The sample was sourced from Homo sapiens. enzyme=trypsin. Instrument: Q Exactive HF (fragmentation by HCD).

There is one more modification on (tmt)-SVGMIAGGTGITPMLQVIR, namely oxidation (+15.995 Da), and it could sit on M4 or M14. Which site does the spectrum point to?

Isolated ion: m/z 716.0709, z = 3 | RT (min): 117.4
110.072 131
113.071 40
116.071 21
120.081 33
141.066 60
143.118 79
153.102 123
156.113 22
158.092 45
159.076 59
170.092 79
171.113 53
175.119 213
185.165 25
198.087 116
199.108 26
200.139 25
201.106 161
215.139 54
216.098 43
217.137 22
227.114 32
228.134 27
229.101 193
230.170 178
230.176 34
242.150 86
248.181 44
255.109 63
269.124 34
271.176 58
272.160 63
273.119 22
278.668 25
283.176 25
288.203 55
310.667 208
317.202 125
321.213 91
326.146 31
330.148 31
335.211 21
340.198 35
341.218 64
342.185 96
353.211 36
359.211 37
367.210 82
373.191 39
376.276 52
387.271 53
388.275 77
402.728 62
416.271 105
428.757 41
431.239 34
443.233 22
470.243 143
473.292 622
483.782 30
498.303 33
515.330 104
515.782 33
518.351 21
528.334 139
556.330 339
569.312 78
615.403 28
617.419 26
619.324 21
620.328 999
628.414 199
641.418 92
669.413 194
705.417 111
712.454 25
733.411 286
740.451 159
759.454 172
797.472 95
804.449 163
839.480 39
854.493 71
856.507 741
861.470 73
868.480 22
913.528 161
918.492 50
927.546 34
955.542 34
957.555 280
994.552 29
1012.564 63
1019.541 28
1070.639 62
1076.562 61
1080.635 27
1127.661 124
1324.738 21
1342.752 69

Modified at M4: (tmt)-SVGM(ox)IAGGTGITPMLQVIR. Compatible with b4 at 620.328, b5 at 733.411 and y7 at 856.507: M4. Not compatible: M14.

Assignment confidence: 0.99
Explained peaks:
  141.066 internal GT-H2O
  143.118 internal GI-CO
  158.092 y1-NH3
  159.076 internal GT
  171.113 internal GI
  175.119 y1
  198.087 internal GGT-H2O
  199.108 internal TP
  200.139 internal QV-CO
  201.106 internal PM-CO
  215.139 internal IT
  216.098 internal GGT
  228.134 internal QV
  229.101 internal PM
  230.170 cleaved tag
  242.150 internal LQ
  271.176 y2-NH3
  272.160 internal TGI
  273.119 internal GGTG
  288.203 y2
  317.202 b1
  330.148 internal TPM
  341.218 internal LQV
  342.185 internal PML
  373.191 internal MLQ
  387.271 y3
  388.275 a2
  416.271 b2
  428.757 y7^2
  443.233 internal ITPM
  470.243 internal PMLQ
  473.292 b3
  498.303 y4-NH3
  515.330 y4
  556.330 b4-CH4SO
  569.312 internal PMLQV
  620.328 b4
  628.414 y5
  669.413 b5-CH4SO
  705.417 a5
  733.411 b5
  740.451 b6-CH4SO
  759.454 y6
  797.472 b7-CH4SO
  804.449 b6
  839.480 y7-NH3
  854.493 b8-CH4SO
  856.507 y7
  861.470 b7
  918.492 b8
  955.542 b9-CH4SO
  957.555 y8
  1012.564 b10-CH4SO
  1019.541 b9
  1070.639 y9
  1076.562 b10
  1127.661 y10
  1324.738 y13-H2O
  1342.752 y13